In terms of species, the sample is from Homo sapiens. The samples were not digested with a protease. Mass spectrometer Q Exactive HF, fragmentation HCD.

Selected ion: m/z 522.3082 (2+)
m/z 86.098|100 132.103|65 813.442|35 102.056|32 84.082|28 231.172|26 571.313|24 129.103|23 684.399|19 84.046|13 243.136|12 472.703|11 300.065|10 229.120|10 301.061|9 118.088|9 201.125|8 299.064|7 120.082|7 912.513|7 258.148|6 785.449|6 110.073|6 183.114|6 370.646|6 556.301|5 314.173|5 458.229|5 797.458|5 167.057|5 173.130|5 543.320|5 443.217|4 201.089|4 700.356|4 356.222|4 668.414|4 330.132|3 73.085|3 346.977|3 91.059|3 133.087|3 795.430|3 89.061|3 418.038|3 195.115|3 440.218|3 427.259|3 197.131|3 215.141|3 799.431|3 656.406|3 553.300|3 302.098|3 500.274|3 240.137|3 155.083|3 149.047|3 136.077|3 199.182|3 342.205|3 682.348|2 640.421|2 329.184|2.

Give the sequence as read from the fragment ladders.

Precursor m/z 522.3082 at 2+ works out to 1042.602 Da neutral mass.

Reading from the N-terminal end, the b series starts at a proton (1.007):
b2 258.148: +257.141 = a mass that would fit E + K, or R + T
b3 329.184: +71.036 = A
b4 458.229: +129.045 = E
b5 571.313: +113.084 = L/I
b6 684.399: +113.086 = L/I
b7 813.442: +129.043 = E
b8 912.513: +99.071 = V
Whole peptide (MH+, less water) minus the last b ion: 113.09 = L/I

What the steps support is (257.141 Da)AELLEVL; they leave the rest open. Each L may be isoleucine.

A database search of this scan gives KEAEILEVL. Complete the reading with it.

- KE: calculated 257.138, observed 257.141
Calculated mass 1042.591 Da; observed 1042.602 Da.

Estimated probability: 0.99
Assignments: 84.05 imm E-H2O, 84.08 imm K-NH3, 86.10 imm L/I, 102.06 imm E, 132.10 y1, 201.09 int EA, 201.13 int EV-CO, 215.14 int EI-CO, 229.12 int EV, 231.17 y2, 240.14 b2-H2O, 243.14 int EI, 258.15 b2, 314.17 int AEI, 329.18 b3, 330.13 int EAE, 342.21 y3-H2O, 356.22 int EIL, 427.26 int AEIL, 440.22 b4-H2O, 443.22 int EAEI, 458.23 b4, 543.32 a5, 553.30 b5-H2O, 571.31 b5, 656.41 a6, 684.40 b6, 785.45 a7, 795.43 b7-H2O, 813.44 b7, 912.51 b8